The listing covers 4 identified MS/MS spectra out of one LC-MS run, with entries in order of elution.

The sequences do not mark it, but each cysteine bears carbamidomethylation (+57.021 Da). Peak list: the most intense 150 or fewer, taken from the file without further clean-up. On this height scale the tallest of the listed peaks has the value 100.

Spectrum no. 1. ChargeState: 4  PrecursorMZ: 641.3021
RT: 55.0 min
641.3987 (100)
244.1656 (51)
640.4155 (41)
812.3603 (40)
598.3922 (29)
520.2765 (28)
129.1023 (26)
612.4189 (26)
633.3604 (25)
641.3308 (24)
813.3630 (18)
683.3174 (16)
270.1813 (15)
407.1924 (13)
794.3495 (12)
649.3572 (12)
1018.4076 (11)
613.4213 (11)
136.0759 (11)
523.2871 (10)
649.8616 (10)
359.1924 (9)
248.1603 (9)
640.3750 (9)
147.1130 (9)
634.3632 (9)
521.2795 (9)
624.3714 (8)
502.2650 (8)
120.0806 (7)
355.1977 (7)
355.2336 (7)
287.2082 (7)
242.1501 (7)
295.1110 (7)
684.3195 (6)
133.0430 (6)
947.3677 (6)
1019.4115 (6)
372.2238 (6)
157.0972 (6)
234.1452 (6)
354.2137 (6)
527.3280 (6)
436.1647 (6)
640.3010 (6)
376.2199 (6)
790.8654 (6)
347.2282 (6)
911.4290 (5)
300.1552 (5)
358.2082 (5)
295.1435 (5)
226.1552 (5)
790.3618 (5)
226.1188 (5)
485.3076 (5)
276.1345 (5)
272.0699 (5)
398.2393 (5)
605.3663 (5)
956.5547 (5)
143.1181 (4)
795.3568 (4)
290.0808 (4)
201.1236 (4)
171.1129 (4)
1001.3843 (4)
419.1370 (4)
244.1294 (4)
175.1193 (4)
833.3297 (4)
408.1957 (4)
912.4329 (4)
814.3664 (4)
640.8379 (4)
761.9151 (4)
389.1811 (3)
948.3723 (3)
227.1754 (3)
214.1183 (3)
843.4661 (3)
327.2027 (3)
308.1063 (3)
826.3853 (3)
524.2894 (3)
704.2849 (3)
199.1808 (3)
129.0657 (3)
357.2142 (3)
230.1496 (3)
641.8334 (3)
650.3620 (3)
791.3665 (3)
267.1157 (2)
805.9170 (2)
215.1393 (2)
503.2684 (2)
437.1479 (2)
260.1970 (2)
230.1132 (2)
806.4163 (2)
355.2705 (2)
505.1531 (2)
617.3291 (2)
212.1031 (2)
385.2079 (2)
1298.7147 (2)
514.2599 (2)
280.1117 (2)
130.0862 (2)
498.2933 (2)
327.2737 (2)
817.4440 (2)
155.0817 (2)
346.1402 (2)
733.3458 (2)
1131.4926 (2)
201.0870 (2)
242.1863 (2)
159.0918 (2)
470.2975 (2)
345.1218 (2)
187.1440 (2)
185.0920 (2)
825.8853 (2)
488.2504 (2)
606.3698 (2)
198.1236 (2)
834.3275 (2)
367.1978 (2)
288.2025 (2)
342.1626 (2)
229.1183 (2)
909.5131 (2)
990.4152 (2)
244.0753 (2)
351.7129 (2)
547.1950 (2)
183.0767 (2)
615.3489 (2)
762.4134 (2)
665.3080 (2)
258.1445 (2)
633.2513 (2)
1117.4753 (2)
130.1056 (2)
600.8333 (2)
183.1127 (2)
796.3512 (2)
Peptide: YDKIIPSCCKAENAVECFQTK isolated at M+1
Confidence: 0.90
Calculated mass: 2560.1760 Da
Identified fragments:
120.0806	immonium F
129.1023	y1-H2O
130.0862	y1-NH3
130.1056	y1-H2O+i
133.0430	immonium C(cam)
136.0759	immonium Y
147.1130	y1
230.1496	y2-H2O
248.1603	y2
300.1552	internal-AVE
342.1626	y5²⁺
345.1218	internal-PSC
355.2705	internal-KII
357.2142	internal-DKI
358.2082	y3-H2O
359.1924	y3-NH3
376.2199	y3
389.1811	b3-H2O
407.1924	b3
408.1957	b3+i
419.1370	internal-ECF-H2O
436.1647	internal-CFQ
437.1479	internal-ECF
470.2975	internal-DKII
502.2650	b4-H2O
503.2684	b4-H2O+i
505.1531	internal-PSCC
520.2765	b4
521.2795	b4+i
523.2871	y4
524.2894	y4+i
605.3663	a5
606.3698	a5+i
615.3489	b5-H2O
633.2513	internal-PSCCK
633.3604	b5
634.3632	b5+i
665.3080	y5-H2O
683.3174	y5
684.3195	y5+i
704.2849	internal-PSCCKA
733.3458	b12²⁺
790.3618	b13²⁺
790.8654	b13²⁺+i
791.3665	b13²⁺+2i
794.3495	y6-H2O
795.3568	y6-H2O+i
812.3603	y6
813.3630	y6+i
814.3664	y6+2i
817.4440	b7
825.8853	b14²⁺
826.3853	b14²⁺+i
911.4290	y7
912.4329	y7+i

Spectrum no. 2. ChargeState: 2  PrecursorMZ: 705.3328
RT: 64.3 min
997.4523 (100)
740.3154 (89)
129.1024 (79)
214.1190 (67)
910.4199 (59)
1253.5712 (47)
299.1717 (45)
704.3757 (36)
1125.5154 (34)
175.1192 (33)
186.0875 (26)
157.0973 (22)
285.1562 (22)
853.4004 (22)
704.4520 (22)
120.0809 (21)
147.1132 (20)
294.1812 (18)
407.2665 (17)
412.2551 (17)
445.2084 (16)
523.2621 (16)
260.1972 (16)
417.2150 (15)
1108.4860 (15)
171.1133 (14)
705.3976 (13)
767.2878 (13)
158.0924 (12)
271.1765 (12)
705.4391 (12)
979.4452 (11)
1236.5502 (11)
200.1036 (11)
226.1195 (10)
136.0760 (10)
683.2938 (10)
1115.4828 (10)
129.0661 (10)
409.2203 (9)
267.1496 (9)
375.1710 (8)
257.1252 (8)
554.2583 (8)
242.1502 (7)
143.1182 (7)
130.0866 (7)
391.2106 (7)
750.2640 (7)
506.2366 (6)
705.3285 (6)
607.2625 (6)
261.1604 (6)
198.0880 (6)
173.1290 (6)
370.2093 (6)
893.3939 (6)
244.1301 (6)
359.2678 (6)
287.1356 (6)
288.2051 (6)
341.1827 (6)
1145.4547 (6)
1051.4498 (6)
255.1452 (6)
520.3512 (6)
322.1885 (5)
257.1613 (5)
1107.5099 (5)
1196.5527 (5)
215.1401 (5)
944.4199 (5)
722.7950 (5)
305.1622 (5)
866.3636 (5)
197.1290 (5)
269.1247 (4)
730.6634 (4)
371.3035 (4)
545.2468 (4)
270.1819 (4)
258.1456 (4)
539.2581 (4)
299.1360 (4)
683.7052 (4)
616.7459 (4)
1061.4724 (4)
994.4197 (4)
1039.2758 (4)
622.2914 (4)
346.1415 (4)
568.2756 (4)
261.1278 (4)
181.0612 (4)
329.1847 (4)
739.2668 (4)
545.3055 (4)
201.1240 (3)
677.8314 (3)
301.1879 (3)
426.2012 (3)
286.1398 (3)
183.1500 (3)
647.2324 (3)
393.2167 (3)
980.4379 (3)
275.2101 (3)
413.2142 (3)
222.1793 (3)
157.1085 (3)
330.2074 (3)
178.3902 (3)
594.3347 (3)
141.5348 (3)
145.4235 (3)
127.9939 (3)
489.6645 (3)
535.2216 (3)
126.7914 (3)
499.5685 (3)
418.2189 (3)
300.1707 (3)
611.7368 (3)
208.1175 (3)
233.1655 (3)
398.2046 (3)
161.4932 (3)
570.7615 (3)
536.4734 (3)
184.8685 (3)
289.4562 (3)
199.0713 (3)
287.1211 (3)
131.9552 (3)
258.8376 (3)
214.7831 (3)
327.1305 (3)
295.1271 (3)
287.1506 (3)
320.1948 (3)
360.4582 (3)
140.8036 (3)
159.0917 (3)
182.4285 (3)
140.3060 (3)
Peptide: [Carbamyl]-IGAQSGLGCNSFR
Confidence: 0.99
Calculated mass: 1408.6517 Da
Identified fragments:
120.0809	immonium F
129.0661	internal-GA
129.1024	a1
143.1182	internal-GL-CO
157.0973	b1
157.1085	y1-H2O
158.0924	y1-NH3
171.1133	internal-GL
175.1192	y1
200.1036	internal-AQ
214.1190	b2
257.1252	internal-GAQ
257.1613	a3
258.1456	internal-SGL
269.1247	internal-AQS-H2O
285.1562	b3
287.1356	internal-AQS
305.1622	y2-NH3
322.1885	y2
391.2106	y3-H2O
409.2203	y3
413.2142	b4
506.2366	y4-NH3
523.2621	y4
539.2581	b6-H2O
554.2583	y10-H2O²⁺
683.2938	y5
740.3154	y6
853.4004	y7
893.3939	y8-NH3
910.4199	y8
979.4452	y9-H2O
997.4523	y9
1107.5099	y10-H2O
1108.4860	y10-NH3
1125.5154	y10
1196.5527	y11
1236.5502	y12-NH3
1253.5712	y12

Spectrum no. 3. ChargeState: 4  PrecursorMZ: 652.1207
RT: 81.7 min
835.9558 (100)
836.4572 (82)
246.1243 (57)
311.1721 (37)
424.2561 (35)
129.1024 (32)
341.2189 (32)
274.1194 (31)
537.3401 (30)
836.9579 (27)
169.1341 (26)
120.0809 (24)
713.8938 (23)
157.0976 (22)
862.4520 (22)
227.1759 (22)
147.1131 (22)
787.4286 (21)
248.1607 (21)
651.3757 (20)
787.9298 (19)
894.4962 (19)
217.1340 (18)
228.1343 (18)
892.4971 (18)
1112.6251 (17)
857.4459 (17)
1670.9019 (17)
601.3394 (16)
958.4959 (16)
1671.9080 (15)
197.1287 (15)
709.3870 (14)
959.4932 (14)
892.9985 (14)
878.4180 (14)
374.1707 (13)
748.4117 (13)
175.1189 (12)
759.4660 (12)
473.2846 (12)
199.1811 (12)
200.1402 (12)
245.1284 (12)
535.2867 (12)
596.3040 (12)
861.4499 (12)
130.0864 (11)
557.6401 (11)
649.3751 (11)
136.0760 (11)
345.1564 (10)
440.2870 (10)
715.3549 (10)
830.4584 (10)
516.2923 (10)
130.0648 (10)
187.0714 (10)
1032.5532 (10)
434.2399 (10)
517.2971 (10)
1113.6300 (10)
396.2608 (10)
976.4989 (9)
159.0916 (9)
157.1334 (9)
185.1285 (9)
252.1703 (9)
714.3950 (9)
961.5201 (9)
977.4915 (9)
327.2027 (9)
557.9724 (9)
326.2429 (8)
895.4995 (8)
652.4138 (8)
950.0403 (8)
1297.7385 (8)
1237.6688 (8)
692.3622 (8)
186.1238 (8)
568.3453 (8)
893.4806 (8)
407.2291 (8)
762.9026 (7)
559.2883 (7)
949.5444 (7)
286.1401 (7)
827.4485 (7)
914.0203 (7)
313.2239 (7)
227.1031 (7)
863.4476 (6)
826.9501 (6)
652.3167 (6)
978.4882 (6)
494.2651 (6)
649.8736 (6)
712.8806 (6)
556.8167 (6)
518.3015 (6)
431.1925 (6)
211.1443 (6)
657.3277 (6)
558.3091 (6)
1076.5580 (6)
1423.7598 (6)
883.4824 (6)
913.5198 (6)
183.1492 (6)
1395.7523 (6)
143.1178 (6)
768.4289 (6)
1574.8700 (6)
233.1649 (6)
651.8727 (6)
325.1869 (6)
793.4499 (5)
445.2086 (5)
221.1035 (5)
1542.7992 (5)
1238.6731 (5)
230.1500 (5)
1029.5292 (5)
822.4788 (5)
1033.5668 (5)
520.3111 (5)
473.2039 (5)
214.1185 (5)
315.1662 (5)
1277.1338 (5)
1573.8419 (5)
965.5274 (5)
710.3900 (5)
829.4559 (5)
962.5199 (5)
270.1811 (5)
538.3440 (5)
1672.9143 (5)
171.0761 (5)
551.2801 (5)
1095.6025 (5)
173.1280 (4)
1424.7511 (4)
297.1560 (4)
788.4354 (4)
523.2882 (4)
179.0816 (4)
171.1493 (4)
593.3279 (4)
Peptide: VGEPVNLLIPFQ[Deamidated]GKPRPQVTWTK
Confidence: 0.99
Calculated mass: 2604.4428 Da
Identified fragments:
120.0809	immonium F
129.1024	a2
130.0864	y1-NH3
147.1131	y1
157.0976	b2
159.0916	immonium W
230.1500	y2-H2O
248.1607	y2
286.1401	b3
311.1721	internal-PVN
315.1662	internal-Q[Deamidated]GK
325.1869	internal-PQV
327.2027	internal-VNL
341.2189	internal-NLL
374.1707	internal-PFQ[Deamidated]
424.2561	internal-PVNL
431.1925	internal-PFQ[Deamidated]G
434.2399	y3
440.2870	internal-VNLL
535.2867	y4
537.3401	internal-PVNLL
538.3440	internal-PVNLL+i
556.8167	y9²⁺
557.6401	y14³⁺
557.9724	y14³⁺+i
558.3091	y14³⁺+2i
559.2883	internal-PFQ[Deamidated]GK
596.3040	b6
649.3751	y11²⁺
649.8736	y11²⁺+i
692.3622	b7-NH3
709.3870	b7
710.3900	b7+i
713.8938	y12²⁺
714.3950	y12²⁺+i
787.4286	y13²⁺
787.9298	y13²⁺+i
788.4354	y13²⁺+2i
822.4788	b8
826.9501	y14-H2O²⁺
827.4485	y14-H2O²⁺+i
835.9558	y14²⁺
836.4572	y14²⁺+i
836.9579	y14²⁺+2i
892.4971	y15²⁺
892.9985	y15²⁺+i
913.5198	b17-H2O²⁺
914.0203	b17-H2O²⁺+i
1095.6025	y9-NH3
1112.6251	y9
1113.6300	y9+i
1297.7385	y11
1573.8419	y13
1670.9019	y14
1671.9080	y14+i
1672.9143	y14+2i

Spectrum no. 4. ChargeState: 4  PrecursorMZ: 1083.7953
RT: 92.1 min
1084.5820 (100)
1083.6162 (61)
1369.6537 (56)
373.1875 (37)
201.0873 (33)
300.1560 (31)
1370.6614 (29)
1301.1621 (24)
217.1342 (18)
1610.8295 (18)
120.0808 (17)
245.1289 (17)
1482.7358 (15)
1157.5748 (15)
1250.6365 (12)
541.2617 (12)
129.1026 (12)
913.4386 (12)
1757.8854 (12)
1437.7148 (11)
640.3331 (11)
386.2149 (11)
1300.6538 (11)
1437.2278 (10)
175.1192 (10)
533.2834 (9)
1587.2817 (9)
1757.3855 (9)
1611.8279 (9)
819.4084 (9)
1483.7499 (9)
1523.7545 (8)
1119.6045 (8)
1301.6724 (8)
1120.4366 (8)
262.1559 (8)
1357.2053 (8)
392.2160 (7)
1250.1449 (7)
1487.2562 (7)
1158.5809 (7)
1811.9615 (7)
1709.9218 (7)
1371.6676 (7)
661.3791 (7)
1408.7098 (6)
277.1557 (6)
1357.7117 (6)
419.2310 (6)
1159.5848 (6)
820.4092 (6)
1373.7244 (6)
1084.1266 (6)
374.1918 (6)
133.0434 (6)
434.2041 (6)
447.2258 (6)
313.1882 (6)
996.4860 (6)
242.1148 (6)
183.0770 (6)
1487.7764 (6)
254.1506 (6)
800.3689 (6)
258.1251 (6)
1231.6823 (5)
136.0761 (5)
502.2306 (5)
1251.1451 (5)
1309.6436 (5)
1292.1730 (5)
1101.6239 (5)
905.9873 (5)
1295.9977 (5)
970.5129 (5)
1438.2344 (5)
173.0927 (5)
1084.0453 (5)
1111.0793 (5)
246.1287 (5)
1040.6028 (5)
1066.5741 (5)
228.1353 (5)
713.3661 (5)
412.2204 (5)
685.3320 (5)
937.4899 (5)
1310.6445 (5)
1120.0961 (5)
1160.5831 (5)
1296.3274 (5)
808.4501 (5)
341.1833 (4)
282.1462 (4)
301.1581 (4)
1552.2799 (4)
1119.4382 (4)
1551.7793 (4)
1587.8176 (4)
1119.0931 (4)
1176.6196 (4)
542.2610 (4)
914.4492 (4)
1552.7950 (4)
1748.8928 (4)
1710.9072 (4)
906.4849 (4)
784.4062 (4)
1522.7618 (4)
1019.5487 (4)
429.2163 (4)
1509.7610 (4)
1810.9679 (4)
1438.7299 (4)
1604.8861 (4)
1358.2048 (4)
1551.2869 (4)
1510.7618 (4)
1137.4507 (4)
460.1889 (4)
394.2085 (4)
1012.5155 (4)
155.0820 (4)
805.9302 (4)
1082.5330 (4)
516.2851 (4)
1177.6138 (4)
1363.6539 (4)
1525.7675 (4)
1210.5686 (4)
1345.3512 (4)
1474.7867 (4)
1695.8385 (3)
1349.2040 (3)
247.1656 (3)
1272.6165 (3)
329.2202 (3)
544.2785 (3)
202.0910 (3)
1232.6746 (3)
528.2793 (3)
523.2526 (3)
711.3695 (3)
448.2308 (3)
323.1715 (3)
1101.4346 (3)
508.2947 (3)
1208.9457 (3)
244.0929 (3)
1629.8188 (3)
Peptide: EAVFPFQPGSVAEVCITFDQANLTVKLPDGYEFKFPNR isolated at M+1
Confidence: 0.90
Calculated mass: 4330.1409 Da
Identified fragments:
120.0808	immonium F
133.0434	immonium C(cam)
136.0761	immonium Y
155.0820	internal-PG
173.0927	a2
175.1192	y1
183.0770	b2-H2O
201.0873	b2
202.0910	b2+i
217.1342	internal-FP-CO
228.1353	internal-NL
242.1148	internal-PGS
244.0929	internal-DQ
245.1289	internal-FP
282.1462	b3-H2O
300.1560	b3
301.1581	b3+i
329.2202	internal-TVK
341.1833	internal-PGSV
373.1875	internal-PFQ
374.1918	internal-PFQ+i
386.2149	y3
412.2204	internal-PGSVA
419.2310	a4
429.2163	b4-H2O
447.2258	b4
448.2308	b4+i
460.1889	internal-AEVC
516.2851	a5
533.2834	y4
541.2617	internal-PGSVAE
542.2610	internal-PGSVAE+i
544.2785	b5
661.3791	y5
685.3320	y11²⁺
805.9302	y13²⁺
808.4501	y6
819.4084	b7
820.4092	b7+i
905.9873	y15²⁺
906.4849	y15²⁺+i
937.4899	y7
1019.5487	y17²⁺
1119.0931	y19²⁺
1119.6045	y19²⁺+i
1157.5748	y9
1158.5809	y9+i
1159.5848	y9+2i
1160.5831	y9+3i
1176.6196	y20²⁺
1250.1449	y21²⁺
1250.6365	y21²⁺+i
1251.1451	y21²⁺+2i
1272.6165	y10
1292.1730	y22-NH3²⁺
1300.6538	y22²⁺
1301.1621	y22²⁺+i
1301.6724	y22²⁺+2i
1357.2053	y23²⁺
1357.7117	y23²⁺+i
1358.2048	y23²⁺+2i
1369.6537	y11
1370.6614	y11+i
1371.6676	y11+2i
1437.2278	y24²⁺
1482.7358	y12
1483.7499	y12+i
1551.2869	y26²⁺
1551.7793	y26²⁺+i
1552.2799	y26²⁺+2i
1587.8176	b29²⁺
1610.8295	y13
1611.8279	y13+i
1709.9218	y14
1810.9679	y15
1811.9615	y15+i

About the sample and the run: Taxon: Homo sapiens. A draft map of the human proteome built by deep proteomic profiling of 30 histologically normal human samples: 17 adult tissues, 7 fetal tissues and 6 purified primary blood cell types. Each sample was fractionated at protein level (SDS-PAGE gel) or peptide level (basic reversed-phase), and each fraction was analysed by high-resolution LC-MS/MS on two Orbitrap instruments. Recorded for this sample: clinical group: histologically normal; time: fetal; material: heart; extract: basic reversed-phase peptide fractionation; method: basic reversed-phase fractionation, LTQ Orbitrap Elite; fraction: 14. The digest was prepared with trypsin. Method used for fragmentation: HCD.